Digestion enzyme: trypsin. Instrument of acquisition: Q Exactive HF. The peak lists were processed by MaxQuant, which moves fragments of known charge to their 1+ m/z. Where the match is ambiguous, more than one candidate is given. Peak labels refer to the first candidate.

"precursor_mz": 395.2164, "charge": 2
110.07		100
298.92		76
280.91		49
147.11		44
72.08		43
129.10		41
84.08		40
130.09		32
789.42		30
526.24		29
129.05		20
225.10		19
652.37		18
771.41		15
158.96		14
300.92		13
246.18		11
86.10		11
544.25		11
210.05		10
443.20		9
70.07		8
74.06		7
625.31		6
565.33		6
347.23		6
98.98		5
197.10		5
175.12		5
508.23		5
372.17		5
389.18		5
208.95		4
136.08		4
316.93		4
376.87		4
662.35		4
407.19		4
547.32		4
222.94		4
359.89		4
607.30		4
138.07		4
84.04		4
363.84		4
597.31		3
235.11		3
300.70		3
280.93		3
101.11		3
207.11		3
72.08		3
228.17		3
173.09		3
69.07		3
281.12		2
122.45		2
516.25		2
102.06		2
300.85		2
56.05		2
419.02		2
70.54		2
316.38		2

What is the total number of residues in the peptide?
Number of residues: 7.

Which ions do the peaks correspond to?
m/z 72.08: imm. V
m/z 74.06: imm. T
m/z 84.08: imm. K-NH3
m/z 101.11: imm. K
m/z 110.07: imm. H
m/z 129.10: y1-H2O
m/z 130.09: y1-NH3
m/z 147.11: y1
m/z 173.09: AT internal
m/z 197.10: a2
m/z 207.11: SF-CO internal
m/z 225.10: b2
m/z 228.17: y2-H2O
m/z 235.11: SF internal
m/z 246.18: y2
m/z 347.23: y3
m/z 372.17: b3
m/z 407.19: SFAT internal
m/z 443.20: b4
m/z 516.25: a5
m/z 526.24: b5-H2O
m/z 544.25: b5
m/z 547.32: y5-H2O
m/z 565.33: y5
m/z 625.31: b6-H2O
m/z 652.37: y6
m/z 789.42: parent

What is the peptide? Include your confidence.
HSFATVK, probability 99%

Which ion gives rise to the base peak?
m/z 110.07: imm. H, the immonium ion of histidine.

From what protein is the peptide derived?
Large ribosomal subunit protein uL18 (rpl18p, A0A060HR24), residues 28 to 34.

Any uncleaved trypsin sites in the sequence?
None.